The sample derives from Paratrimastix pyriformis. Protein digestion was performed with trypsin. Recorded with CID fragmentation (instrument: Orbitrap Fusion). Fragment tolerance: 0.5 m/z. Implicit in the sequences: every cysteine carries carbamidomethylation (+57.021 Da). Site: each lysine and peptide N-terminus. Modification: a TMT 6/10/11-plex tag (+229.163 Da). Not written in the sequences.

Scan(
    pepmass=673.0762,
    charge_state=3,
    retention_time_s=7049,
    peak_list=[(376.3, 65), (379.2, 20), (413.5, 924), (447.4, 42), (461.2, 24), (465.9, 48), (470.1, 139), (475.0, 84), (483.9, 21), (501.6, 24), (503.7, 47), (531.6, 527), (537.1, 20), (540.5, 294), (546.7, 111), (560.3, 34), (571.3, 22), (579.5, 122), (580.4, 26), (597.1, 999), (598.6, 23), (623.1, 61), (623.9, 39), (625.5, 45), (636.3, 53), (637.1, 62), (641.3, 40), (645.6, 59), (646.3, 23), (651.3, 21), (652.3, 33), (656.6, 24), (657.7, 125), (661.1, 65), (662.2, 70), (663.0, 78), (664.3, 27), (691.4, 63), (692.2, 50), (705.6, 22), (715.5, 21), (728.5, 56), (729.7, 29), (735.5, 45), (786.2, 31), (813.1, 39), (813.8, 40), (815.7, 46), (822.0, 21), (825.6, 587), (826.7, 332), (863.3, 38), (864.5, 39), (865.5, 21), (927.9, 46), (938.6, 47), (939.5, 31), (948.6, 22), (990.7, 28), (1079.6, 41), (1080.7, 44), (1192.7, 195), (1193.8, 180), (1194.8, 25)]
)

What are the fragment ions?
376.3 = y1; 447.4 = y2; 728.5 = y5; 825.6 = y6; 413.5 = y6(2+); 470.1 = y7(2+); 1079.6 = b8; 540.5 = b8(2+); 1192.7 = b9; 597.1 = b9(2+); 475.0 = b7-H2O(2+); 531.6 = b8-H2O(2+); 826.7 = y6+i; 1193.8 = b9+i

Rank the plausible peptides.
* AYAQTTTIIPPALAK: confident, 99%

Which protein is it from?
ATP-dependent RNA helicase (PAPYR_9667, A0ABQ8UEX4), residues 753 to 767.

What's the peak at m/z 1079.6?
m/z 1079.6 is identified as b8, representing the first 8 residues (AYAQTTTI), charge 1+.

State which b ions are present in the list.
b8 and b9.